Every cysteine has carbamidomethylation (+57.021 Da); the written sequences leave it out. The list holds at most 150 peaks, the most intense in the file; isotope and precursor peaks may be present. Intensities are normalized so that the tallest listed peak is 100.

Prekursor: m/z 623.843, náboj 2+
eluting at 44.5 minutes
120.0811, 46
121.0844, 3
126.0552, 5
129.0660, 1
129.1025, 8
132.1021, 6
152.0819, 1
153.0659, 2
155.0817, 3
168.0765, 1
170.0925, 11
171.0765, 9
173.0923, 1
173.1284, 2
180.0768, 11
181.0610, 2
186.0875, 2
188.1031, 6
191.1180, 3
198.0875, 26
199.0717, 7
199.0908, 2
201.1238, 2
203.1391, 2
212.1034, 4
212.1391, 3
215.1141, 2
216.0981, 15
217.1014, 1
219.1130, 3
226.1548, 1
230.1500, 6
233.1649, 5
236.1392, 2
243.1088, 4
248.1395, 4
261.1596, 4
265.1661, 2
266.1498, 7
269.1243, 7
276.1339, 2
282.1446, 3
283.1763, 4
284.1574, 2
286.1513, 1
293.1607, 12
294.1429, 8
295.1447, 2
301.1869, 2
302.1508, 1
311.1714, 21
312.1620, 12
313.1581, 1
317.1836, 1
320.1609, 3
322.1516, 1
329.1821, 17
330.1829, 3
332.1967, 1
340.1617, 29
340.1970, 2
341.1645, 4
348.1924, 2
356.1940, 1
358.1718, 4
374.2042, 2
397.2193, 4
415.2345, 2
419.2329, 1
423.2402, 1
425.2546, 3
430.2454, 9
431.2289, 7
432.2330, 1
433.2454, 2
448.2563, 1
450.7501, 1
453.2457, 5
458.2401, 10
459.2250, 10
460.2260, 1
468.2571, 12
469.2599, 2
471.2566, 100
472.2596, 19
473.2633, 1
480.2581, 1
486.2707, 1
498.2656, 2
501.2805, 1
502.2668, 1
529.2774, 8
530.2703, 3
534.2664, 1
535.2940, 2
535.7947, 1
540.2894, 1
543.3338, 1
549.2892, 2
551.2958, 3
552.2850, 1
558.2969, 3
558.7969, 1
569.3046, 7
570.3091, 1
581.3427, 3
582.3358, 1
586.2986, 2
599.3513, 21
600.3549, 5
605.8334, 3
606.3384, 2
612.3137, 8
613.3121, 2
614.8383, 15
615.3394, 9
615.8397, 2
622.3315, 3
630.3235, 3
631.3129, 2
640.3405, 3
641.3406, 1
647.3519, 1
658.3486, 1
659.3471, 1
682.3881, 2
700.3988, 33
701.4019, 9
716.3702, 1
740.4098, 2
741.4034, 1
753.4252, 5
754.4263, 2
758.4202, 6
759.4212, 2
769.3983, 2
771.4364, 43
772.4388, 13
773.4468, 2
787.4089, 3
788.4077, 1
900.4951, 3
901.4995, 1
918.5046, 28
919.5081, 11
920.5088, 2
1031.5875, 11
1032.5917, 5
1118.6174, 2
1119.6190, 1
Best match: QSLFATKPGGGAL (confidence 99%)
Molecular formula: C56H91N15O17
Matched intensity: 74%
Bonds covered: 11 of 12
Taxon: Homo sapiens
Neutral mass: 1245.671 Da
Stretches of unproven order: none
Identified fragments: 120.0811: imm F; 121.0844: imm F 13C; 129.0660: GA internal; 132.1021: y1; 155.0817: PG internal; 173.0923: AT internal; 173.1284: SL-CO internal; 186.0875: GGA internal; 188.1031: a2; 191.1180: FA-CO internal; 198.0875: b2-H2O; 199.0717: b2-NH3; 199.0908: b2-H2O 13C; 201.1238: SL internal; 203.1391: y2; 212.1034: PGG internal; 212.1391: TK-H2O internal; 216.0981: b2; 217.1014: b2 13C; 219.1130: FA internal; 226.1548: KP internal; 230.1500: TK internal; 233.1649: LF-CO internal; 243.1088: GGGA internal; 261.1596: LF internal; 269.1243: PGGG internal; 283.1763: KPG internal; 301.1869: a3; 302.1508: FAT-H2O internal; 311.1714: b3-H2O; 317.1836: y4; 320.1609: FAT internal; 329.1821: b3; 330.1829: SLF-H2O internal; 332.1967: LFA internal; 340.1617: PGGGA internal; 340.1970: KPGG internal; 341.1645: PGGGA internal 13C; 348.1924: SLF internal; 374.2042: y5; 433.2454: LFAT internal; 448.2563: FATK internal; 450.7501: y10-H2O(2+); 458.2401: b4-H2O; 459.2250: b4-NH3; 460.2260: b4-NH3 13C; 471.2566: y6; 472.2596: y6 13C; 473.2633: y6 13C2; 529.2774: b5-H2O; 549.2892: b12-H2O(2+); 551.2958: y12-NH3(2+); 558.2969: b12(2+); 558.7969: b12(2+) 13C; 599.3513: y7; 600.3549: y7 13C; 614.8383: precursor-H2O(2+); 615.3394: precursor-H2O(2+) 13C; 615.8397: precursor-H2O(2+) 13C2; 630.3235: b6-H2O; 631.3129: b6-NH3; 682.3881: y8-H2O; 700.3988: y8; 701.4019: y8 13C; 753.4252: y9-H2O; 754.4263: y9-H2O 13C; 758.4202: b7-H2O; 759.4212: b7-H2O 13C; 771.4364: y9; 772.4388: y9 13C; 773.4468: y9 13C2; 900.4951: y10-H2O; 901.4995: y10-H2O 13C; 918.5046: y10; 919.5081: y10 13C; 920.5088: y10 13C2; 1031.5875: y11; 1032.5917: y11 13C; 1118.6174: y12; 1119.6190: y12 13C

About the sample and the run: Species: Homo sapiens. Acquired with HCD fragmentation.